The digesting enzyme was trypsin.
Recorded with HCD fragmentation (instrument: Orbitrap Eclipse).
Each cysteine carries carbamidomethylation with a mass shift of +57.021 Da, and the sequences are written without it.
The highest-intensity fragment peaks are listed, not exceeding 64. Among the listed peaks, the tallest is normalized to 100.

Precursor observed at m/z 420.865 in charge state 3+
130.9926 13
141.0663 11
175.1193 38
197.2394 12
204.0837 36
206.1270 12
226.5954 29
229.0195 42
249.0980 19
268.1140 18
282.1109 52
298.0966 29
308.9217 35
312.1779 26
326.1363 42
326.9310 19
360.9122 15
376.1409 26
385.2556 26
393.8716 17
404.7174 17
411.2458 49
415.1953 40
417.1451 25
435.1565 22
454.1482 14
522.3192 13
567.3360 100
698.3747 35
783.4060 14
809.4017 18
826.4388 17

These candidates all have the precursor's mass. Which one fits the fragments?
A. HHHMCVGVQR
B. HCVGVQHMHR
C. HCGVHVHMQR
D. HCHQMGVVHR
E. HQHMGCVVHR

D fits best.

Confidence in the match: very high, 99%
Assigned peaks: 175.1193 = y1 +R | 312.1779 = y2 +H | 411.2458 = y3 +V | 206.1270 = y3++ | 567.3360 = y5 +GV | 698.3747 = y6 +M | 826.4388 = y7 +Q | 298.0966 = b2 +HC | 435.1565 = b3 +H | 282.1109 = b4++ +Q | 376.1409 = b6++ +MG | 809.4017 = y7-NH3 | 417.1451 = b3-H2O | 415.1953 = precursor-NH3+++